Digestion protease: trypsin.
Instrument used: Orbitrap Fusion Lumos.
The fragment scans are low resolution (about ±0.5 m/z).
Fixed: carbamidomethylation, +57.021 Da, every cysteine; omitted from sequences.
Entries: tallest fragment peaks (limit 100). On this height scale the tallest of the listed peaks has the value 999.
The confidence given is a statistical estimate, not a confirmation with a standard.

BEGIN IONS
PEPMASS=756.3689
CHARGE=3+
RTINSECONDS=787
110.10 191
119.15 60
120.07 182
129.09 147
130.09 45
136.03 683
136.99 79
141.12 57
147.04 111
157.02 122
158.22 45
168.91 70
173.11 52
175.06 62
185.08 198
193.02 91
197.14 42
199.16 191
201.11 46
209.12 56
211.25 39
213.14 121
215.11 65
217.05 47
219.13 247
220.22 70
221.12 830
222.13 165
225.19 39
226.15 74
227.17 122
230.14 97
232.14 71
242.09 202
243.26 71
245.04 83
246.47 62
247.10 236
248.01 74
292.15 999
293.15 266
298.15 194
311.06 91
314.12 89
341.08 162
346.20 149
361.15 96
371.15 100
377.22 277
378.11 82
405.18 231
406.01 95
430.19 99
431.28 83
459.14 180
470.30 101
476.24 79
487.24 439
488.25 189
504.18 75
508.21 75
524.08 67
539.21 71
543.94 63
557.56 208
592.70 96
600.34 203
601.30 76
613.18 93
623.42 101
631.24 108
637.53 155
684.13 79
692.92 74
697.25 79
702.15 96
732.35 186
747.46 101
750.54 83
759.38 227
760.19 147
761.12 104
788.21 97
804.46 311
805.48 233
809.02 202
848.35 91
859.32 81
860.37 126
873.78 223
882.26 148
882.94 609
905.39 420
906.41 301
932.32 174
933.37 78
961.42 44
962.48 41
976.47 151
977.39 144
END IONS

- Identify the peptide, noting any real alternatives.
  YGALVFVDECHATGFLGPTGR
ID confidence: 99%

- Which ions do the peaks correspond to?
  175.06 (y1), 232.14 (y2), 430.19 (y4), 487.24 (y5), 600.34 (y6), 747.46 (y7), 804.46 (y8), 905.39 (y9), 557.56 (y11^2), 759.38 (y14^2), 809.02 (y15^2), 221.12 (b2), 292.15 (b3), 405.18 (b4), 504.18 (b5), 215.11 (y2-NH3), 377.22 (a4), 476.24 (a5), 637.53 (y12^2 or b11-H2O^2), 702.15 (y13^2 or y20^3), 732.35 (b13^2 or b7-H2O), 976.47 (y10 or b9-H2O), 110.10 (imm. H), 120.07 (imm. F), 136.03 (imm. Y), 488.25 (y5 isotope), 601.30 (y6 isotope), 906.41 (y9 isotope)

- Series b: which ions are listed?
  b2, b3, b4 and b5.

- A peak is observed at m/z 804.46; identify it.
  The peak at m/z 804.46 is y8: the last 8 residues (GFLGPTGR), charge 1+.

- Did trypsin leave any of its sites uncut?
  No.